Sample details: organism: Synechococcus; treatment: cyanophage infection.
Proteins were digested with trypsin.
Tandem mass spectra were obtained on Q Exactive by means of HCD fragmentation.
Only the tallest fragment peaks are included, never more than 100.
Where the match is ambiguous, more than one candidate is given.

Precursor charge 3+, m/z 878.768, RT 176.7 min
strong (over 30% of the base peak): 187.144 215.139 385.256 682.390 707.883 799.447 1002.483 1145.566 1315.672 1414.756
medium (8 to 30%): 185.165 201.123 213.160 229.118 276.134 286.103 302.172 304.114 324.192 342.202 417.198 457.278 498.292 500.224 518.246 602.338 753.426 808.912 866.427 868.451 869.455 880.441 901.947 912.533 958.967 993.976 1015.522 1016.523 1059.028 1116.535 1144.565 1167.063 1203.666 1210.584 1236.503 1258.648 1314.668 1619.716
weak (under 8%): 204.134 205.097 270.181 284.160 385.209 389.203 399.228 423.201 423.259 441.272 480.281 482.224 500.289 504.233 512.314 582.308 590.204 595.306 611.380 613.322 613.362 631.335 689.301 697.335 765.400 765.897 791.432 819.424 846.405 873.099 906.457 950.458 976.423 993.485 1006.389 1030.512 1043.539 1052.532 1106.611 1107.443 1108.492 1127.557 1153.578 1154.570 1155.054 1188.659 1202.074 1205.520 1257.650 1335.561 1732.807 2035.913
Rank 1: TISTDISNADSDPNPH[Carbamidomethyl]IWLDPIR - 0.90
Share of listed intensity explained: 58%; Bond coverage: 18 of 22; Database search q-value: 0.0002; Neutral mass: 2633.282 Da; Order not shown by the fragments: T1-I2, P13-N14, P21-R23
Fragment ions: 187.144 a2 | 201.123 internal IS | 215.139 b2 | 229.118 internal DI | 284.160 b3-H2O | 286.103 internal STD-H2O | 302.172 b3 | 304.114 internal STD | 385.209 b4-H2O | 385.256 y3 | 417.198 internal ISTD | 500.289 y4 | 518.246 b5 | 602.338 y9 2+ | 613.322 b6-H2O | 613.362 y5 | 631.335 b6 | 707.883 y11 2+ | 765.400 y12 2+ | 765.897 y12 2+ isotope | 799.447 y6 | 808.912 y13 2+ | 866.427 y14 2+ | 873.099 prec-NH3 3+ | 901.947 y15 2+ | 912.533 y7 | 950.458 y16-NH3 2+ | 958.967 y16 2+ | 993.485 y17-H2O 2+ | 993.976 y17-NH3 2+ | 1002.483 y17 2+ | 1059.028 y18 2+ | 1106.611 y8 | 1116.535 y19 2+ | 1167.063 y20 2+ | 1202.074 y21-NH3 2+ | 1203.666 y9 | 1210.584 y21 2+ | 1414.756 y11